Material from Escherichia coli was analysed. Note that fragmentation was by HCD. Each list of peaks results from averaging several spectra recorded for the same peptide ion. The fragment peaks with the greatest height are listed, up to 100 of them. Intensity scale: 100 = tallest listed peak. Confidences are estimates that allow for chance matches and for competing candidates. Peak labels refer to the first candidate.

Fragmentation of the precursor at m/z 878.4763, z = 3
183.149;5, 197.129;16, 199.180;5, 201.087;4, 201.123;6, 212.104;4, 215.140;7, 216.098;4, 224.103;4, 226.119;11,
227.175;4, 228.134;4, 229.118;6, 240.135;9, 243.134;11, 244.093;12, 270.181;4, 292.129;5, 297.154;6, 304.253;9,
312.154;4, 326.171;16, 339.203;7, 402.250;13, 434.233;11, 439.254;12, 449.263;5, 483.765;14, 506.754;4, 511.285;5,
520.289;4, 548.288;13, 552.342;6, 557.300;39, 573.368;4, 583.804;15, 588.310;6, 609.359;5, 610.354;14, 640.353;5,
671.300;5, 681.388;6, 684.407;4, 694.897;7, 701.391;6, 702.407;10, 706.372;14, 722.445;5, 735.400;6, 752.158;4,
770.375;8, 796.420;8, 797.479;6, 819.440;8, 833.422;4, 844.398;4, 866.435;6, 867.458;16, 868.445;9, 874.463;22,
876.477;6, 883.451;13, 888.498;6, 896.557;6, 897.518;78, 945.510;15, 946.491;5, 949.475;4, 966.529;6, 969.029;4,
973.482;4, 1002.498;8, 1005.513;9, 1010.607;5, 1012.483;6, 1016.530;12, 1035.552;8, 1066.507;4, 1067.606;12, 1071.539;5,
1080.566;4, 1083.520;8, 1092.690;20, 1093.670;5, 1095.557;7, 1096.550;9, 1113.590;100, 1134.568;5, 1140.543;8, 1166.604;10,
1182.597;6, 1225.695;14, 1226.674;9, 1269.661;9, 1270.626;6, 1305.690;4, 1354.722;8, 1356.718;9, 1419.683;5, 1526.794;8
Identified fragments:
| m/z | ion |
|---|---|
| 402.25 | y4 |
| 588.31 | y6 |
| 701.39 | y7 |
| 897.52 | y9 |
| 449.26 | y9(2+) |
| 1010.61 | y10 |
| 1067.61 | y11 |
| 1225.70 | y13 |
| 1354.72 | y14 |
| 226.12 | b2 |
| 339.20 | b3 |
| 511.29 | b5 |
| 610.35 | b6 |
| 681.39 | b7 |
| 796.42 | b8 |
| 867.46 | b9 |
| 966.53 | b10 |
| 1095.56 | b11 |
| 1166.60 | b12 |
| 216.10 | int(GTG) |
| 228.13 | int(GGI) |
| 244.09 | int(ADG) |
| 1096.55 | b11 M+1 |
Candidates, best first: {"PQITAVADAVEALEGTGIPVIADGGIR": "high, 99%"}
Elemental formula: C115H193N31O39 | Monoisotopic mass: 2632.4072 Da | Species: Escherichia coli